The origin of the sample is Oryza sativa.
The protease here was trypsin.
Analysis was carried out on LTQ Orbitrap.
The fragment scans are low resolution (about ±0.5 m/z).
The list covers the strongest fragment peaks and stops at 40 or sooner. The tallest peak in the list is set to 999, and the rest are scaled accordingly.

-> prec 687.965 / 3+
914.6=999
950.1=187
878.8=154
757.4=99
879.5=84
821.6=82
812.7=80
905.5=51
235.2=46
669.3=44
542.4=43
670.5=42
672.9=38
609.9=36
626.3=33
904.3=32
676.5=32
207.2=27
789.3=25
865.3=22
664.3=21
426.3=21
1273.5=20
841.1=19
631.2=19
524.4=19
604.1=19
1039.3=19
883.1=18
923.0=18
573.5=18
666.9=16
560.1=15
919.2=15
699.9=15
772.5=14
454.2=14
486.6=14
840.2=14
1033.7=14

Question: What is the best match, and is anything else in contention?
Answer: YAADQDAFFEDYAEAHAK
Confidence: confident

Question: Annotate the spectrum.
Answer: a2+ 207.2, b2+ 235.2, y4+ 426.3, y16+++ 609.9, y6+ 626.3, y13++ 757.4, y7+ 789.3, y14++ 821.6, b8-NH3+ 865.3, y15++ 878.8, y16-H2O++ 905.5, y16++ 914.6, y17++ 950.1, b11+ 1273.5

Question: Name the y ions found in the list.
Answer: y4, y6, y7, y13, y14, y15, y16 and y17.

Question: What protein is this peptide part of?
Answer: Probable L-ascorbate peroxidase 6, chloroplastic/mitochondrial (APX6, P0C0L1), residues 275 to 292 (other genes whose proteins hold it: 1).

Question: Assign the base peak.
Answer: The ion observed at m/z 914.6 is y16++. It represents the last 16 residues (ADQDAFFEDYAEAHAK), charge 2+.

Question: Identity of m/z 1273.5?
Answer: The peak at m/z 1273.5 comes from b11+, that is, the first 11 residues (YAADQDAFFED), charge 1+.